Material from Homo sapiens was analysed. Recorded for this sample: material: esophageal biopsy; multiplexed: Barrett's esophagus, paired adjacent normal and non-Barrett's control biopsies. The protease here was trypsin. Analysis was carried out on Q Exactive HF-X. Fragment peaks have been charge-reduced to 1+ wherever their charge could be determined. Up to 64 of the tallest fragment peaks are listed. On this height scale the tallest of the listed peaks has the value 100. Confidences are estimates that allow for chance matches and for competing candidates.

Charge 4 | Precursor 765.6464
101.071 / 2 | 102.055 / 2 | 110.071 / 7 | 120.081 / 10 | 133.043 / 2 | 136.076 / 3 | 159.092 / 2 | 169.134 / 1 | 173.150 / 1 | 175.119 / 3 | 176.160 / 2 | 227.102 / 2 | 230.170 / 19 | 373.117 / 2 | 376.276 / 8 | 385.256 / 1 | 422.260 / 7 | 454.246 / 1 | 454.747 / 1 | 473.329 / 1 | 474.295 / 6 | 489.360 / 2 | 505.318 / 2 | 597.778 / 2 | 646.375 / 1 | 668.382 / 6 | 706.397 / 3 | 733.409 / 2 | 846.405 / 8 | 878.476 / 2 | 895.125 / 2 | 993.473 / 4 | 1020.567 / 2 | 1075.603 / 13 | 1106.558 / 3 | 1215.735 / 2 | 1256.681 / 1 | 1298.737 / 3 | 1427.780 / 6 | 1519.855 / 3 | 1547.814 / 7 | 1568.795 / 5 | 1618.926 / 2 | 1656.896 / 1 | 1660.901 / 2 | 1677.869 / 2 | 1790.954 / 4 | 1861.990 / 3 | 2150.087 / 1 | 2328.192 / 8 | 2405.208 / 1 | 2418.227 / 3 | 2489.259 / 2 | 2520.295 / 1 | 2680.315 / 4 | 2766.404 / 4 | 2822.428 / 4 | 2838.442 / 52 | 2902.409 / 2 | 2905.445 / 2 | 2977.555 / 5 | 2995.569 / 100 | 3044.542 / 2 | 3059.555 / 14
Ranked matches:
1) [+229.1629]-M[+15.9949]YGISLC[+57.0215]QAILDETK[+229.1629]GDYEK[+229.1629] and a sodium ion in place of a proton (+21.982 Da), position not fixed by the fragments, toss-up
Neutral mass: 3058.556 Da
Peak labels:
| m/z | ion |
|---|---|
| 230.170 | intact tag |
| 3059.555 | parent |
| 376.276 | y1 |
| 2328.192 | b17-64 |
| 1427.780 | y8 |
| 668.382 | y3 |
| 1568.795 | b12-64 |
| 1790.954 | y11 |
| 136.076 | Y immonium |
| 1861.990 | y12 |
| 1298.737 | y7 |
| 133.043 | C(cam) immonium |
| 1677.869 | y10 |
| 101.071 | Q immonium |
| 733.409 | b5-64 |
| 102.055 | E immonium |
| 505.318 | y2 |
| 895.125 | y19^3+ |
| 2520.295 | y18 |
| 2150.087 | y14 |
| 646.375 | b4-64 |